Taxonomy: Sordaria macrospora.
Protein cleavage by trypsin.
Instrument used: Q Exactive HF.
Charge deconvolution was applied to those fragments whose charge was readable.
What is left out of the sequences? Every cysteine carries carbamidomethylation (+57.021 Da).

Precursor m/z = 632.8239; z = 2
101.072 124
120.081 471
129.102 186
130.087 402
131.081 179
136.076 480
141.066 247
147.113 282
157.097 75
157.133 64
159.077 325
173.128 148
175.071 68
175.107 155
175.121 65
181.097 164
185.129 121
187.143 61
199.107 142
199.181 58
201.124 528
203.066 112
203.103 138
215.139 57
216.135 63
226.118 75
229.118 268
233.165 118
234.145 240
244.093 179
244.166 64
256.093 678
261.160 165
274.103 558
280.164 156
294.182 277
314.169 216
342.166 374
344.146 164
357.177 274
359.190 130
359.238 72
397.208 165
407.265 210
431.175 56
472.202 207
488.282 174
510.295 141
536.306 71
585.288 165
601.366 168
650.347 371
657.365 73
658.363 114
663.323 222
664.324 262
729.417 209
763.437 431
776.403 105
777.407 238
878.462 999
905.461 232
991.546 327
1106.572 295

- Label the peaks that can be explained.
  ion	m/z
y7	878.462
b3-H2O	256.093
b3	274.103
internal DL-CO	201.124
Imm-F	120.081
y6	763.437
y1-NH3	130.087
y5	650.347
y8	991.546
b2	159.077
y9	1106.572
y1	147.113
y2	294.182
internal INE	357.177
internal DL	229.118
b2-H2O	141.066
y3	407.265
internal DINE	472.202
y1-H2O	129.102
internal NE	244.093
a2	131.081
internal LF	261.160
internal DLD	344.146
internal LF-CO	233.165
internal SD	203.066
y4	536.306
internal SD-CO	175.071
internal SDLD	431.175

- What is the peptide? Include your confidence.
  ASDLDINELFK
Match confidence: 99%

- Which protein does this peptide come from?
  MPN domain-containing protein (SMACR_02307, A0A8S9A0N4), residues 111 to 121.

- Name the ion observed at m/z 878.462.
  m/z 878.462: y7, the last 7 residues (DINELFK), charge 1+.